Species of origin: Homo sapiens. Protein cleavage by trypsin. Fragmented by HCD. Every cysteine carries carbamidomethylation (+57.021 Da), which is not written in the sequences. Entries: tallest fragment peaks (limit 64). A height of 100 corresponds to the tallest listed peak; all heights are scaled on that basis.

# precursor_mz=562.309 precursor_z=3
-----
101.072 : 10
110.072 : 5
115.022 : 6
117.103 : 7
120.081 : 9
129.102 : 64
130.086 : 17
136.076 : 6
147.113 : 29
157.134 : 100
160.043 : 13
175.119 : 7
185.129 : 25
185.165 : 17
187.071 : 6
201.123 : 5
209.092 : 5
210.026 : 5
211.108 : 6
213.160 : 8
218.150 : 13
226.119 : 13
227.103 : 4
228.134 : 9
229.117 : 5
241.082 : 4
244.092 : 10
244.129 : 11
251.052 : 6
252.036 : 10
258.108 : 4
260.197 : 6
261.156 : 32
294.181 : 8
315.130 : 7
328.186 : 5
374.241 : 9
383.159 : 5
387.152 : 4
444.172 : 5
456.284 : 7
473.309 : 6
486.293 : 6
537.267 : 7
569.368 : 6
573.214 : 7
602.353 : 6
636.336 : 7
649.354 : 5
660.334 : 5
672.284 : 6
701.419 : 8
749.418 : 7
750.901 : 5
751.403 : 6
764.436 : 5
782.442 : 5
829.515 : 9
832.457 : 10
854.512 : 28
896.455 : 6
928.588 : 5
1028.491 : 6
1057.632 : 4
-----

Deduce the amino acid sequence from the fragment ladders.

Given a precursor m/z of 562.309 and a charge of 3+, the neutral mass equals 1683.905 Da.

y ladder, starting at 19.018 for water plus a proton, read from the C-terminus:
y1 147.113: +128.095 = K
y2 261.156: +114.043 = N
y3 374.241: +113.085 = L/I
y4 473.309: +99.068 = V
y5 602.353: +129.044 = E
y6 701.419: +99.066 = V
y7 829.515: +128.096 = K
y8 928.588: +99.073 = V
y9 1057.632: +129.044 = E
MH+ minus the last y ion: 627.28 = a gap of unknown composition

Result: (627.28 Da)EVKVEVLNK, incomplete where a mass is shown. Read L as L or I.

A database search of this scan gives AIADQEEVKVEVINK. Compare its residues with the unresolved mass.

- AIADQE: calculated 627.286, observed 627.28
Whole peptide: calculated 1683.904 Da, measured 1683.905.

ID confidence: 0.99
Fragment annotation: 101.07 (immonium Q), 129.10 (y1-18), 130.09 (y1-17), 147.11 (y1), 157.13 (a2), 185.13 (b2), 185.17 (internal-VI-28), 187.07 (internal-AD), 201.12 (internal-EV-28), 211.11 (internal-EV-18), 213.16 (internal-VI), 228.13 (internal-IN), 229.12 (internal-EV), 244.09 (internal-DQ), 244.13 (y2-17), 258.11 (internal-QE), 261.16 (y2), 315.13 (internal-ADQ), 328.19 (internal-VEV), 374.24 (y3), 387.15 (internal-QEE), 444.17 (internal-ADQE), 456.28 (y4-17), 473.31 (y4), 602.35 (y5), 649.35 (y11-17^2+), 701.42 (y6), 750.90 (y13^2+), 751.40 (y13^2+ isotope), 829.52 (y7), 928.59 (y8), 1057.63 (y9)